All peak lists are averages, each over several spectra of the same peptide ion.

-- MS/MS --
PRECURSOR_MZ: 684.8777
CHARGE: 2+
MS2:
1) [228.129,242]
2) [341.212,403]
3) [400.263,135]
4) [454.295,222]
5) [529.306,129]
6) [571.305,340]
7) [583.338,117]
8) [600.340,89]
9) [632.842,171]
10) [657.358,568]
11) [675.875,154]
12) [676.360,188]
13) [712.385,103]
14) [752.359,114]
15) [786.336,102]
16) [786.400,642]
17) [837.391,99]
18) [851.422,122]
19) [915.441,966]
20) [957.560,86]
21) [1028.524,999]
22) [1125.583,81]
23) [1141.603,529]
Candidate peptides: {"NIILEEGAERPK": 0.99}
Formula: C59H101N17O20
Calculated monoisotopic mass: 1367.7409 Da
Matched intensity: 91%
Annotation: 1028.524 [y9], 915.441 [y8], 786.400 [y7], 657.358 [y6], 1141.603 [y10], 341.212 [b3], 571.305 [y10 2+], 228.129 [b2], 454.295 [b4], 676.360 [prec-NH3 2+], 675.875 [prec-H2O 2+], 400.263 [y3], 529.306 [y4], 583.338 [b5], 752.359 [b7-NH3], 712.385 [b6], 600.340 [y5], 1125.583 [b10]

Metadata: Taxonomy: Zea mays. Fragment ions were generated by CID.